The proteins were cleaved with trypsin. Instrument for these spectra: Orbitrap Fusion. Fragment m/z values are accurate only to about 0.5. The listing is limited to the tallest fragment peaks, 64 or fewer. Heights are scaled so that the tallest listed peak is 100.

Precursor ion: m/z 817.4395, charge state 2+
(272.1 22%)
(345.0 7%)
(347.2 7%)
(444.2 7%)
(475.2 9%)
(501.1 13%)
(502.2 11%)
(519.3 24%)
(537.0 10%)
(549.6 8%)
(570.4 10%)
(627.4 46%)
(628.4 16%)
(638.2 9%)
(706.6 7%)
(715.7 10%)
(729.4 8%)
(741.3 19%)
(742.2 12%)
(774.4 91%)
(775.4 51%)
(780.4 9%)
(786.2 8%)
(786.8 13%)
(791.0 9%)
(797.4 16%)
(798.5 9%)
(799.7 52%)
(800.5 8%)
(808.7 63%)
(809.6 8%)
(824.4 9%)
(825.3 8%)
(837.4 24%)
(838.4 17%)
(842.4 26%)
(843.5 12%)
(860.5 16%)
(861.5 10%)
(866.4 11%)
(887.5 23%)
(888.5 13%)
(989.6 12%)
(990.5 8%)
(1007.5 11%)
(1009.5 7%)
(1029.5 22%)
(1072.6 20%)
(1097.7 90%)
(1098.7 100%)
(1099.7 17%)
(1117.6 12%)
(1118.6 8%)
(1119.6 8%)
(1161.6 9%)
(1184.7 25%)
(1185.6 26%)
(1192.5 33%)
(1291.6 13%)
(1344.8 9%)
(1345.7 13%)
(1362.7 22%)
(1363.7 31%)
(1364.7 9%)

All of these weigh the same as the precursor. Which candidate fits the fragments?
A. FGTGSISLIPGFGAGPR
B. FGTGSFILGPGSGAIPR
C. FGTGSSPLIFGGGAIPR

FGTGSSPLIFGGGAIPR, candidate C. Ion types: b and y; matched: 4 for A, 5 for B and 15 for C.

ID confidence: confident
Peak annotations: 774.4 (y8); 1097.7 (y11); 808.7 (precursor-18^2); 775.4 (y8+i); 627.4 (y7); 842.4 (b9-18); 1184.7 (y12); 519.3 (b6-18); 887.5 (y9); 272.1 (y2); 1362.7 (b15); 628.4 (y7+i); 860.5 (b9); 888.5 (y9+i); 989.6 (b10-18); 843.5 (b9-18+i); 1007.5 (b10); 715.7 (y15^2); 570.4 (y6); 861.5 (b9+i); 1344.8 (b15-18); 729.4 (b8-18); 990.5 (b10-18+i); 549.6 (y11^2); 345.0 (b4-18); 444.2 (y9^2); 706.6 (y15-18^2)